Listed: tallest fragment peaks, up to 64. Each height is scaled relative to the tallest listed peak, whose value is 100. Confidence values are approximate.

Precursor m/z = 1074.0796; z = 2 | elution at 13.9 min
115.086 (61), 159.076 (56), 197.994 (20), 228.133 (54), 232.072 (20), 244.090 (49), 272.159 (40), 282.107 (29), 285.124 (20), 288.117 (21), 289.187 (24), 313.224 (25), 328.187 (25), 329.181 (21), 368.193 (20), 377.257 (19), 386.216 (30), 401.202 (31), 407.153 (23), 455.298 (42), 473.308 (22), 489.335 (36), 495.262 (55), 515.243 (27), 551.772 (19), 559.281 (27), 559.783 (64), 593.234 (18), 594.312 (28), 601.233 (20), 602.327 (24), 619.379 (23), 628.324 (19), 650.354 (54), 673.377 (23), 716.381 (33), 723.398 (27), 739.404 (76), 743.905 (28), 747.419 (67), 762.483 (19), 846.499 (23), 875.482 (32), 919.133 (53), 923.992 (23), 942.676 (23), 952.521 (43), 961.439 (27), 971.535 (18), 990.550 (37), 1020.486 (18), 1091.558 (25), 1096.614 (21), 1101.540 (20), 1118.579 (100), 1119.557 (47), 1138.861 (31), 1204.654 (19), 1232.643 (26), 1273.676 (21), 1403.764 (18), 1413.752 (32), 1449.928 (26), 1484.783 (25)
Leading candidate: [+304.2071]-ALEEQNELLSAELGGLR[+0.9840] (tentative)
Measured neutral mass: 2146.145 Da
Fragment matches: 289.19 -> y2; 716.38 -> y7; 489.34 -> b2; 747.42 -> b4; 875.48 -> b5; 1118.58 -> b7; 159.08 -> y1-NH3; 272.16 -> y2-NH3; 329.18 -> y3-NH3; 628.32 -> y6-NH3; 1101.54 -> b7-NH3; 1413.75 -> b10-H2O; 1484.78 -> b11-H2O; 228.13 -> internal-LGG; 288.12 -> internal-SAE; 401.20 -> internal-LSAE

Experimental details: The specimen is from Homo sapiens. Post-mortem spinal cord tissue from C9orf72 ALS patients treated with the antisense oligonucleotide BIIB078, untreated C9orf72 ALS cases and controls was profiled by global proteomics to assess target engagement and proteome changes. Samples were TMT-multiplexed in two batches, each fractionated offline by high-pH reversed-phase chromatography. The sample: run type: fraction series; material: spinal cord tissue; extract: high-pH reversed-phase peptide fraction; fraction: 49. Digestion of the proteins employed trypsin. The fragmentation method was HCD, and the measurements were made on Orbitrap Astral.